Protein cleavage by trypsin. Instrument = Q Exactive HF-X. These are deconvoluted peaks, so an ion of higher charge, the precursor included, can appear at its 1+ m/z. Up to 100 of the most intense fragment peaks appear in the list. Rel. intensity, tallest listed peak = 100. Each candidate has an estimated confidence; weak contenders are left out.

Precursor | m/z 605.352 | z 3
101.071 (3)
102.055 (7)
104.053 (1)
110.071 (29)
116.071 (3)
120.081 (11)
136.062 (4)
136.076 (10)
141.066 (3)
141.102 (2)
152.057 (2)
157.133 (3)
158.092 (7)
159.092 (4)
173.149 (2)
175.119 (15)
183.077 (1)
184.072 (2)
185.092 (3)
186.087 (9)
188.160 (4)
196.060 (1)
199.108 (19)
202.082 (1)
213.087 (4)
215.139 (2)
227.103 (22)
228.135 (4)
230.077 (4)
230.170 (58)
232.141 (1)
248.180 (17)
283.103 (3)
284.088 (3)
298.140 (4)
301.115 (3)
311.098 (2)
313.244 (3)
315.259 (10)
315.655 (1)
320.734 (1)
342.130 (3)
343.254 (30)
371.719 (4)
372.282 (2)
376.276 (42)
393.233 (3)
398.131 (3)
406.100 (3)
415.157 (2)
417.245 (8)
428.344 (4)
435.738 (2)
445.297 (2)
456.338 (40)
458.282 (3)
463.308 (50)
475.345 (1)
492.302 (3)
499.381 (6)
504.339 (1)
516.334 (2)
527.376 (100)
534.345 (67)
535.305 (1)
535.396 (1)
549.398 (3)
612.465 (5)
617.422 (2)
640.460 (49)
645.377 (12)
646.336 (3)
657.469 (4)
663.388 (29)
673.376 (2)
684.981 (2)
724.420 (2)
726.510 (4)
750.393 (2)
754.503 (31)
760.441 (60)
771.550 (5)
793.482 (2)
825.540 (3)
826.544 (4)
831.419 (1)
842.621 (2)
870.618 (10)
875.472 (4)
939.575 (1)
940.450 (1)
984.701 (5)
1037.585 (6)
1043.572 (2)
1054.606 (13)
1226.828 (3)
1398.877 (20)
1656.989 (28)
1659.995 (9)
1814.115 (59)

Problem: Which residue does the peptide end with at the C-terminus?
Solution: The residue is lysine (K).

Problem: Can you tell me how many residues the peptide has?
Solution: Residue count: 13.

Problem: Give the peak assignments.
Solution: y1 +K[TMT6plex] (376.276) | y2 +S (463.308) | y3 +A (534.345) | y4 +E (663.388) | y5 +P (760.441) | y6 +D (875.472) | b1 +[TMT6plex]-L (343.254) | b2 +I (456.338) | b3 +A (527.376) | b4 +I (640.460) | b5 +N (754.503) | b6 +A (825.540) | b7 +N (939.575) | b8 +D (1054.606) | y2-H2O (445.297) | y3-H2O (516.334) | y4-H2O (645.377) | y5-H2O^2 (371.719) | b8-NH3 (1037.585) | a1 (315.259) | a2 (428.344) | a3 (499.381) | a4 (612.465) | a5 (726.510) | internal NA-CO (158.092) | internal DP-CO (185.092) | internal NA (186.087) | internal PE-CO (199.108) | internal ND-CO (202.082) | internal DP (213.087) | internal PE (227.103) | internal IN (228.135) | internal ND (230.077) | internal PEA (298.140) | internal AND (301.115) | internal DPE (342.130) | internal NAND (415.157) | imm(E) (102.055) | tag ion (230.170)

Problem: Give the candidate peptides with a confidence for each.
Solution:
- [TMT6plex]-LIAINANDPEASK[TMT6plex], probability 99%

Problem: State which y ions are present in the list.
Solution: y1, y2, y3, y4, y5 and y6.

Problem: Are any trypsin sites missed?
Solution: No missed cleavages.

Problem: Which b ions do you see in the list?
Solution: b1, b2, b3, b4, b5, b6, b7 and b8.

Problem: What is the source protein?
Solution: Inorganic pyrophosphatase 2, mitochondrial (PPA2, Q9H2U2), residues 204 to 216.